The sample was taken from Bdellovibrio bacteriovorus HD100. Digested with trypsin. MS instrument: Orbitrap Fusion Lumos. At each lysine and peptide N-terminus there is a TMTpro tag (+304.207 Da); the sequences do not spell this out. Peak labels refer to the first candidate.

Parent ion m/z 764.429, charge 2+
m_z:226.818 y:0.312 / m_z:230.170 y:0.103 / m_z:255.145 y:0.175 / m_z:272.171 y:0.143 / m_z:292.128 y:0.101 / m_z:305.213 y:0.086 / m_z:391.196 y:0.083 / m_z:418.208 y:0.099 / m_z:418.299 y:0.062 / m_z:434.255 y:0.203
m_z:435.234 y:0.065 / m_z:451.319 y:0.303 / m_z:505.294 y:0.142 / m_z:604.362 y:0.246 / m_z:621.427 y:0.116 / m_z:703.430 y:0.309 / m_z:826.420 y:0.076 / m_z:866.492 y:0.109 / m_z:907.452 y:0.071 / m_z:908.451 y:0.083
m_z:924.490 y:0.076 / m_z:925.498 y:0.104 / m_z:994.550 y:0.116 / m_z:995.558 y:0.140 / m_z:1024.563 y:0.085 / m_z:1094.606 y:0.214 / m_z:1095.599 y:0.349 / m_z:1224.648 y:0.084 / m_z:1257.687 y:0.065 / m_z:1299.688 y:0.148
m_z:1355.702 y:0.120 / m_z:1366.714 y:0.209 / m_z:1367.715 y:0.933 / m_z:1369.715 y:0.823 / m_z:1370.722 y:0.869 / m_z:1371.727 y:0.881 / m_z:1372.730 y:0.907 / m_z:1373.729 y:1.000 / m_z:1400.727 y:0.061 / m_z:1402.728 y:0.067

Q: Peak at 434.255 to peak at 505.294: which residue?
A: The gap is 71.039, which matches alanine (A), residue mass 71.037.

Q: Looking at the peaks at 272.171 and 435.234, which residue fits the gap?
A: The match is tyrosine (Y): gap 163.063, residue mass 163.063.

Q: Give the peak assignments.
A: 272.171 = y2 | 435.234 = y3 | 924.490 = y7 | 1094.606 = y9 | 434.255 = b1 | 505.294 = b2 | 604.362 = b3 | 703.430 = b4 | 866.492 = b5 | 994.550 = b6 | 255.145 = y2-17 | 418.208 = y3-17 | 305.213 = tag ion | 995.558 = b6 iso1

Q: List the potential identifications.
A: EAVVYQVYPR - 99%

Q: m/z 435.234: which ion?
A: Peak m/z 435.234 -> y3: the last 3 residues (YPR), charge 1+.

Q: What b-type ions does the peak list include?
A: b1, b2, b3, b4, b5 and b6.

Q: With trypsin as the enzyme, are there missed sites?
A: No site was missed.

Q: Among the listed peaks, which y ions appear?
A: y2, y3, y7 and y9.